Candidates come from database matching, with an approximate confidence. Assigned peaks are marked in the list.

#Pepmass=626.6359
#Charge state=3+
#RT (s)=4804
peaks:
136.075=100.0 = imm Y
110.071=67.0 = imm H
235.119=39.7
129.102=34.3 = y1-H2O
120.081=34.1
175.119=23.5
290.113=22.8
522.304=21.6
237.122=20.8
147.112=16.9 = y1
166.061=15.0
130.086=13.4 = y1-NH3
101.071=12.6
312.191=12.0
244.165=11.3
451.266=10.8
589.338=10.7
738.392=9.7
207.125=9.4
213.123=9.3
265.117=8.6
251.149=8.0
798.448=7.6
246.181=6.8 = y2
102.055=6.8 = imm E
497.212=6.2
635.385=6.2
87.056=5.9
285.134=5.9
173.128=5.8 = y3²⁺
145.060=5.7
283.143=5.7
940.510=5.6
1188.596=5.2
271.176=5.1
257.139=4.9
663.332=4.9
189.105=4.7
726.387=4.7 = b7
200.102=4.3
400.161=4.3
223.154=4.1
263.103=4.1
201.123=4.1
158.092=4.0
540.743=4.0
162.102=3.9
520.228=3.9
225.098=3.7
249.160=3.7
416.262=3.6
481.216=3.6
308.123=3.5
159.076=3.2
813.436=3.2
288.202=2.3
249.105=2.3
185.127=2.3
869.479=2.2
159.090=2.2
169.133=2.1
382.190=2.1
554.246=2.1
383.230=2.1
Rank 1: TTVISHSYC(cam)EHM(ox)AVVK
Chance of being right: 60%
Neutral mass: 1876.886 Da

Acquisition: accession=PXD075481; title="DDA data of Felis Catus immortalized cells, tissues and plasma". Biological source: Felis catus. The sample: material: brain tissue; health: healthy. Proteolysis: trypsin. Spectra were acquired by HCD fragmentation; the instrument was Q Exactive HF.